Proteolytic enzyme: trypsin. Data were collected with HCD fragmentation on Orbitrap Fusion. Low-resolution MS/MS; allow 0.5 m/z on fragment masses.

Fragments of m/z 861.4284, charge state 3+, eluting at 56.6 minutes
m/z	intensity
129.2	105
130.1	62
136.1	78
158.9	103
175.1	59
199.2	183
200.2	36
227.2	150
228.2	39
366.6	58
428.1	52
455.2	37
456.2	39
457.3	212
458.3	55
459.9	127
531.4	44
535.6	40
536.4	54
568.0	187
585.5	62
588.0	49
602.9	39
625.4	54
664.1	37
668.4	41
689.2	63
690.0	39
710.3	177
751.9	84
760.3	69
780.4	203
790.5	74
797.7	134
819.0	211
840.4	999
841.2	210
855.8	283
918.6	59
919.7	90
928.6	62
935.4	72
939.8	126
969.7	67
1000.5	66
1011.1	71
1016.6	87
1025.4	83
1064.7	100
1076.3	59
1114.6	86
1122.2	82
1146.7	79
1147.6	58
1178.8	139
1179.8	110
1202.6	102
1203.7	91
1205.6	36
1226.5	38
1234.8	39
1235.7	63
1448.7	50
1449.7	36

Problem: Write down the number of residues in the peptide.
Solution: Number of residues: 21.

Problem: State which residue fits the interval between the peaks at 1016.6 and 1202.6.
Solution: That is a gap of 186.0, so it matches tryptophan (W) (residue mass 186.1).

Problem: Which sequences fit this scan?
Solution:
- ILIDIREYWMDSEGEM[+15.9949]KPGRK (high, 99%)

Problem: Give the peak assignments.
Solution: y1-H2O = 129.2, Y immonium = 136.1, W immonium = 158.9, a2 = 199.2, b2 = 227.2, y6++ = 366.6, b4 = 455.2, y4 = 457.3, y4 M+1 = 458.3, y8++ = 459.9, y10++ = 568.0, y5 = 585.5, y11++ = 625.4, y17+++ = 710.3, p-H2O+++ = 855.8, y8 = 918.6, b8 = 1016.6, y17++ = 1064.7, y18++ = 1122.2, y19++ = 1178.8, b9 = 1202.6, b9 M+1 = 1203.7, b11 = 1448.7, b11 M+1 = 1449.7

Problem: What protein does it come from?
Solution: Activated RNA polymerase II transcriptional coactivator p15 (Sub1, P11031), residues 81 to 101.

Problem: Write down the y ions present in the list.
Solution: y4, y5, y6, y8, y10, y11, y17, y18 and y19.

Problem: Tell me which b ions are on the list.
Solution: b2, b4, b8, b9 and b11.

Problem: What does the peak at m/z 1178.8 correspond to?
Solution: m/z 1178.8 is y19++: the last 19 residues (IDIREYWMDSEGEMKPGRK), charge 2+.